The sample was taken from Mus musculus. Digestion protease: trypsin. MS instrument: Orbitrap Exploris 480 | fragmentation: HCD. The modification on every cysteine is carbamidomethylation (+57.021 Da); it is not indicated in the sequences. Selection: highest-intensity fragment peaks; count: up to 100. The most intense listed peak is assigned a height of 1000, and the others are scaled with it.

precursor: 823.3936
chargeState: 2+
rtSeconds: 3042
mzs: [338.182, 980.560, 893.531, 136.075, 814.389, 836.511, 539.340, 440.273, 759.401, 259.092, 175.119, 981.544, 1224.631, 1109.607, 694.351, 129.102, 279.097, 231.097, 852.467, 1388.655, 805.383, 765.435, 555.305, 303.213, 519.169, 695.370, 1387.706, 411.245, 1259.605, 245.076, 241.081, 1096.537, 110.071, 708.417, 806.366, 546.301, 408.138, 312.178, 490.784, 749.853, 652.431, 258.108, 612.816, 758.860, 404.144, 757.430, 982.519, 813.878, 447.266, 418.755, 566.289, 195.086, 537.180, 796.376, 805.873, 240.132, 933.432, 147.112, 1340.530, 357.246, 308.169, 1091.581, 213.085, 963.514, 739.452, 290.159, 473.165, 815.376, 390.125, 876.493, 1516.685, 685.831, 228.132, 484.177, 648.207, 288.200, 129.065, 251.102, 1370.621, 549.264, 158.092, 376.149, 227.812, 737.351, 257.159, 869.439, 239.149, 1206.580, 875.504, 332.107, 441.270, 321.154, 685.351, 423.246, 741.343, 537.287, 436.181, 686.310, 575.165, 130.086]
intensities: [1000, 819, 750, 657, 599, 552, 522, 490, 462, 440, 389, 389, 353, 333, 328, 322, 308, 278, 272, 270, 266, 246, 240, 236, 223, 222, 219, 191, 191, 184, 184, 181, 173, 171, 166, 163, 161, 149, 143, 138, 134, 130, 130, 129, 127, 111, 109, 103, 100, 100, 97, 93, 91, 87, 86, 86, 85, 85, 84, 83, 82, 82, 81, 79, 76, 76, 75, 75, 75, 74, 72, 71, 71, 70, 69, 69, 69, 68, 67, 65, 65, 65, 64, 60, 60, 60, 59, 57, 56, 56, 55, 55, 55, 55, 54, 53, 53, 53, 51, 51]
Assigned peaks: 147.112 y1 +K; 303.213 y2 +R; 440.273 y3 +H; 539.340 y4 +V; 652.431 y5 +I; 739.452 y6 +S; 836.511 y7 +P; 418.755 y7²⁺; 893.531 y8 +G; 447.266 y8²⁺; 980.560 y9 +S; 490.784 y9²⁺; 1109.607 y10 +E; 555.305 y10²⁺; 1224.631 y11 +D; 612.816 y11²⁺; 1387.706 y12 +Y; 694.351 y12²⁺; 758.860 y13²⁺ +E; 259.092 b2 +Q[Deamidated]E; 537.180 b4 +YD; 129.102 y1-H2O; 130.086 y1-NH3; 423.246 y3-NH3; 876.493 y8-NH3; 1091.581 y10-H2O; 546.301 y10-H2O²⁺; 685.351 y12-H2O²⁺; 685.831 y12-NH3²⁺; 241.081 b2-H2O; 404.144 b3-H2O; 519.169 b4-H2O; 648.207 b5-H2O; 741.343 b13-H2O²⁺; 231.097 a2; 814.389 parent-H2O²⁺; 245.076 internal-DE; 251.102 internal-YD-CO; 279.097 internal-YD; 332.107 internal-DES; 408.138 internal-EYD; 110.071 imm(H); 136.075 imm(Y)
Proposed peptides:
1. Q[Deamidated]EYDESGPSIVHRK (confidence 99%)
Chemical formula: C70H108N20O26; Cleavages seen: 13 of 13; Neutral mass: 1644.773 Da